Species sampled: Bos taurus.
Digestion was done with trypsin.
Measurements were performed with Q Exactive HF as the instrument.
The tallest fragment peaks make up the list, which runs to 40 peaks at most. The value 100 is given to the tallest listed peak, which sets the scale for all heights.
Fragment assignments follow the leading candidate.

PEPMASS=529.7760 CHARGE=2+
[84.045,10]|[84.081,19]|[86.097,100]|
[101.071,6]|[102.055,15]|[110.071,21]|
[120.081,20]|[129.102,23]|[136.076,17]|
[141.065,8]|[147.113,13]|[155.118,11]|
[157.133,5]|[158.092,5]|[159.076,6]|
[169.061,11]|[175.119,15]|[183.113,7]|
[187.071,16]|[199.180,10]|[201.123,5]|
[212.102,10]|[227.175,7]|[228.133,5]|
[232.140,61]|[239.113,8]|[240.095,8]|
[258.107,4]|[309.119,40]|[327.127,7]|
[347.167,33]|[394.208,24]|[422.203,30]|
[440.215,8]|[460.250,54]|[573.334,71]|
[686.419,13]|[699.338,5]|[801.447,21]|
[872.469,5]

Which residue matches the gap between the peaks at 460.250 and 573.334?
Measured gap 113.084 versus residue mass 113.084: a match to leucine or isoleucine (L/I).

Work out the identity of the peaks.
{"E-H2O immonium": 84.045, "L/I immonium": 86.097, "a1": 102.055, "y1-NH3": 158.092, "a2": 159.076, "b2-H2O": 169.061, "y1": 175.119, "b2": 187.071, "internal IL-CO": 199.180, "internal IL": 227.175, "y2": 232.140, "b3-H2O": 240.095, "b3": 258.107, "y3": 347.167, "y4": 460.250, "y5": 573.334, "y6": 686.419, "y7": 801.447}

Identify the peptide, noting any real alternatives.
EGAS(+27.99)ILLDGR
Confidence: fairly high